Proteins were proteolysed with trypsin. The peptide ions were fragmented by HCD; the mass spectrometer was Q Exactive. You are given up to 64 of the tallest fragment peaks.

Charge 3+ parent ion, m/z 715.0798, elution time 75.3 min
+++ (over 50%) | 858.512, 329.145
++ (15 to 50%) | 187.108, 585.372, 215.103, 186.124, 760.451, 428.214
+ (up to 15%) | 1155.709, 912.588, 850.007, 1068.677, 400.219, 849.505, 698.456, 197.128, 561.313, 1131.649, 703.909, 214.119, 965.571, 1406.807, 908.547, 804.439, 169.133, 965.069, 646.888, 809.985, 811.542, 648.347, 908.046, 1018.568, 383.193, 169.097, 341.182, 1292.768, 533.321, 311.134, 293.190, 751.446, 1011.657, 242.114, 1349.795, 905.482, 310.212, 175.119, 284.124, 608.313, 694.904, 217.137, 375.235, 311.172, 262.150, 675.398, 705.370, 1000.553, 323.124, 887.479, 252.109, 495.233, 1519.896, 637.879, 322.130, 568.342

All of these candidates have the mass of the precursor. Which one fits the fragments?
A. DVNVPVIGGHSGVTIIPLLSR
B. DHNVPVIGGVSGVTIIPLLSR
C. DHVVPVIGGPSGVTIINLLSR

A (DVNVPVIGGHSGVTIIPLLSR). Matched b and y ions: 26 for A, 11 for B and 3 for C.

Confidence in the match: confident, 99%
Interpreted peaks: 169.133 int. VP-CO, 175.119 y1, 186.124 int. VN-CO, 187.108 a2, 197.128 int. VP, 214.119 int. VN, 215.103 b2, 252.109 int. GGH, 262.150 y2, 293.190 y5²⁺, 310.212 int. PVI, 311.134 b3-H2O, 311.172 int. NVP, 329.145 b3, 375.235 y3, 400.219 a4, 428.214 b4, 561.313 int. PVIGGH, 568.342 y5-NH3, 585.372 y5, 637.879 y12-H2O²⁺, 646.888 y12²⁺, 675.398 y13²⁺, 694.904 y14-H2O²⁺, 698.456 y6, 703.909 y14²⁺, 751.446 y15-H2O²⁺, 760.451 y15²⁺, 809.985 y16²⁺, 811.542 y7, 849.505 y17-H2O²⁺, 850.007 y17-H2O²⁺ M+1, 858.512 y17²⁺, 908.046 y18²⁺, 908.547 y18²⁺ M+1, 912.588 y8, 965.069 y19²⁺, 965.571 y19²⁺ M+1, 1011.657 y9, 1068.677 y10, 1155.709 y11, 1292.768 y12, 1349.795 y13, 1406.807 y14, 1519.896 y15